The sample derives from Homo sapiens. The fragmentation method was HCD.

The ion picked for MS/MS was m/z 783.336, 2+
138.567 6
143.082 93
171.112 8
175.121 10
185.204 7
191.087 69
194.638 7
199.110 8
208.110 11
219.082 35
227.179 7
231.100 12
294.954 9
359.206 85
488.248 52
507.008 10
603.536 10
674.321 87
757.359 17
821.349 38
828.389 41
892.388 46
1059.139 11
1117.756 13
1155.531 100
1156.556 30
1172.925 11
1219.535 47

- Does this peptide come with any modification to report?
  Yes. Reportable: oxidation on M8.

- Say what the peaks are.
  1155.531 is y11-CH4SO | 674.321 is y6 | 359.206 is y3 | 191.087 is a2 | 488.248 is y4 | 1219.535 is y11 | 892.388 is y8 | 828.389 is y8-CH4SO | 821.349 is y7 | 219.082 is b2 | 231.100 is internal-TE | 175.121 is y1 | 199.110 is internal-PT

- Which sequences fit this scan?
  SMQPTEAM[+15.9949]GEEPSR (confidence 0.99)

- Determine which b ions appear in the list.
  b2.